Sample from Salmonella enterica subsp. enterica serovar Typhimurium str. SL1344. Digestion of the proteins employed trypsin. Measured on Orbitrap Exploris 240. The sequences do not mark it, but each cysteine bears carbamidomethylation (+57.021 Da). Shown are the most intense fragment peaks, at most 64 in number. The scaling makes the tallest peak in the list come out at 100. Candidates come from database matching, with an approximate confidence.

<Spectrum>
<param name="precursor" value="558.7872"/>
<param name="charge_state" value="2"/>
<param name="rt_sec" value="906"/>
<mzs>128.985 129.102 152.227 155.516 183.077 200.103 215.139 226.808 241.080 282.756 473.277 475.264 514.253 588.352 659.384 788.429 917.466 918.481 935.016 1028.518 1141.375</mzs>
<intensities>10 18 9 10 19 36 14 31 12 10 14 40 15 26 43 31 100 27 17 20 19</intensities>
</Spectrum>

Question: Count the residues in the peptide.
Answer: It contains 11 residues.

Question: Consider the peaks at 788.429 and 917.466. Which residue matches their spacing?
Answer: With a residue mass of 129.043, glutamate (E) matches the gap of 129.037.

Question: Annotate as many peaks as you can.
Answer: 917.466: y9; 659.384: y7; 475.264: y5; 200.103: b2; 788.429: y8; 588.352: y6; 183.077: b2-NH3

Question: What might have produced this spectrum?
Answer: AQEEAISAAAR, almost certain, 99%

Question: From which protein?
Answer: Murein hydrolase activator EnvC (yibP, A0A0H3NHE8, Salmonella typhimurium), residues 78 to 88; it is shared, with other genes numbering 4.

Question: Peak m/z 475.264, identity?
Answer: It is y5 at m/z 475.264: the last 5 residues (SAAAR), charge 1+.